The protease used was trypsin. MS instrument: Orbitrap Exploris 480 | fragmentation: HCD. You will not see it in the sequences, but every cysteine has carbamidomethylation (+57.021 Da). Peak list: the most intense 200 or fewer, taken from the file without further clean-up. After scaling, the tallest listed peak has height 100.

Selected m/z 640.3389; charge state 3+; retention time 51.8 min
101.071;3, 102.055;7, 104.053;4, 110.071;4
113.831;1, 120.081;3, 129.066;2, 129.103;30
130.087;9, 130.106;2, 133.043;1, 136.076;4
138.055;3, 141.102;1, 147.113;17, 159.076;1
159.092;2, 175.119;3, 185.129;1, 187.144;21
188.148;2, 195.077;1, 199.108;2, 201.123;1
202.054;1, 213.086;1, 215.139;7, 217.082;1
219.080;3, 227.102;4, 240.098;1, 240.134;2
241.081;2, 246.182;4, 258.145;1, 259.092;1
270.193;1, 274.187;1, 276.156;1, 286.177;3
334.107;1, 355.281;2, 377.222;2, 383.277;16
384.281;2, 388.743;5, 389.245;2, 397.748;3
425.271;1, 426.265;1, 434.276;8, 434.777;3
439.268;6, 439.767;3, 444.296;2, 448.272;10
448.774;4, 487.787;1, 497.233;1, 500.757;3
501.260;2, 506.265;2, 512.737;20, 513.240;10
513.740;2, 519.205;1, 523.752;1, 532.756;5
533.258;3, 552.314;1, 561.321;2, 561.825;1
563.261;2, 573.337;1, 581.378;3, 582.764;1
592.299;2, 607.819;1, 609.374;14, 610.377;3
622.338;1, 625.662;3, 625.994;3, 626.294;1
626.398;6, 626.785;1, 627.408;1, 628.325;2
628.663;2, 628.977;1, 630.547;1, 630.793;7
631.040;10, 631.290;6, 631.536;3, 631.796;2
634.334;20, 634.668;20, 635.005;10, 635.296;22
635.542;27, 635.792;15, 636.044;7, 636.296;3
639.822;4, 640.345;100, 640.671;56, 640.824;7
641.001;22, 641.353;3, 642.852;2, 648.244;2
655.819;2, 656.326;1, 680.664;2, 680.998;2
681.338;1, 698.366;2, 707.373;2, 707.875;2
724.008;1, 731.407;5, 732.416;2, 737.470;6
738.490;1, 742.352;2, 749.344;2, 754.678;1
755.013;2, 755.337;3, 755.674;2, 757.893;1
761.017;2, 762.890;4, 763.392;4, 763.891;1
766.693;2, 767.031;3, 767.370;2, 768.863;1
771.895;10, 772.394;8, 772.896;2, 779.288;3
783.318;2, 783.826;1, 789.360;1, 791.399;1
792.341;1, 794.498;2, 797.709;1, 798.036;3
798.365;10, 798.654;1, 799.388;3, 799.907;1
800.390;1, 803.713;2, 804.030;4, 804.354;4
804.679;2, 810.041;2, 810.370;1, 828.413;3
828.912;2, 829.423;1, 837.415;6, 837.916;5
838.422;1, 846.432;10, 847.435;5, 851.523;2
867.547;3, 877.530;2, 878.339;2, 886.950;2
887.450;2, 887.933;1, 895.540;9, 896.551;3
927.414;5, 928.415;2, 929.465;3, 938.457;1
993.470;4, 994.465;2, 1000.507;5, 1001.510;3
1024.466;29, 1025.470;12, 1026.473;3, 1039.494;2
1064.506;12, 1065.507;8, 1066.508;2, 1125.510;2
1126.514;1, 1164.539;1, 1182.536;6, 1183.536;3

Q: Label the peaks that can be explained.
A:
| m/z | ion |
|---|---|
| 147.113 | y1 |
| 246.182 | y2 |
| 377.222 | y3 |
| 506.265 | y4 |
| 798.365 | y6 |
| 927.414 | y7 |
| 1024.466 | y8 |
| 512.737 | y8++ |
| 1125.510 | y9 |
| 563.261 | y9++ |
| 1182.536 | y10 |
| 655.819 | y11++ |
| 768.863 | y13++ |
| 270.193 | b2 |
| 383.277 | b3 |
| 609.374 | b5 |
| 737.470 | b6 |
| 397.748 | b7++ |
| 895.540 | b8 |
| 448.272 | b8++ |
| 561.321 | b10++ |
| 642.852 | b11++ |
| 707.373 | b12++ |
| 771.895 | b13++ |
| 837.415 | b14++ |
| 886.950 | b15++ |
| 129.103 | y1-H2O |
| 130.087 | y1-NH3 |
| 582.764 | y10-H2O++ |
| 388.743 | b7-H2O++ |
| 877.530 | b8-H2O |
| 439.268 | b8-H2O++ |
| 552.314 | b10-H2O++ |
| 698.366 | b12-H2O++ |
| 762.890 | b13-H2O++ |
| 828.413 | b14-H2O++ |
| 355.281 | a3 |
| 581.378 | a5 |
| 867.547 | a8 |
| 634.334 | prec-H2O+++ |
| 159.076 | int(GT) |
| 199.108 | int(TP) |
| 227.102 | int(PE) |
| 240.134 | int(EK-H2O) |
| 241.081 | int(EE-H2O) |
| 258.145 | int(EK) |
| 259.092 | int(EE) |
| 519.205 | int(PEYE) |
| 779.288 | int(PEYEEM) |
| 102.055 | E immonium |
| 104.053 | M immonium |
| 136.076 | Y immonium |
| 130.106 | y1-H2O iso1 |
| 384.281 | b3 iso1 |
| 389.245 | b7-H2O++ iso1 |
| 439.767 | b8-H2O++ iso1 |
| 448.774 | b8++ iso1 |
| 513.240 | y8++ iso1 |
| 513.740 | y8++ iso2 |
| 561.825 | b10++ iso1 |
| 610.377 | b5 iso1 |
| 634.668 | prec-H2O+++ iso1 |
| 635.005 | prec-H2O+++ iso2 |
| 656.326 | y11++ iso1 |
| 707.875 | b12++ iso1 |
| 763.392 | b13-H2O++ iso1 |
| 763.891 | b13-H2O++ iso2 |
| 772.394 | b13++ iso1 |
| 772.896 | b13++ iso2 |
| 828.912 | b14-H2O++ iso1 |
| 837.916 | b14++ iso1 |
| 838.422 | b14++ iso2 |
| 887.450 | b15++ iso1 |
| 896.551 | b8 iso1 |
| 928.415 | y7 iso1 |
| 1025.470 | y8 iso1 |
| 1026.473 | y8 iso2 |
| 1126.514 | y9 iso1 |
| 1183.536 | y10 iso1 |

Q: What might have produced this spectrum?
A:
* RLLPEKGTPEYEEMVK (0.99)

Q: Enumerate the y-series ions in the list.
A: y1, y2, y3, y4, y6, y7, y8, y9, y10, y11 and y13.

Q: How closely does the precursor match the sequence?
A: The expected m/z is 640.3363, making the error +4.1 ppm.

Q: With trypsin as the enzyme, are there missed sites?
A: The missed-cleavage count is 2, with no cut after R1 and K6.

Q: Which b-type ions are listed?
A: b2, b3, b5, b6, b7, b8, b10, b11, b12, b13, b14 and b15.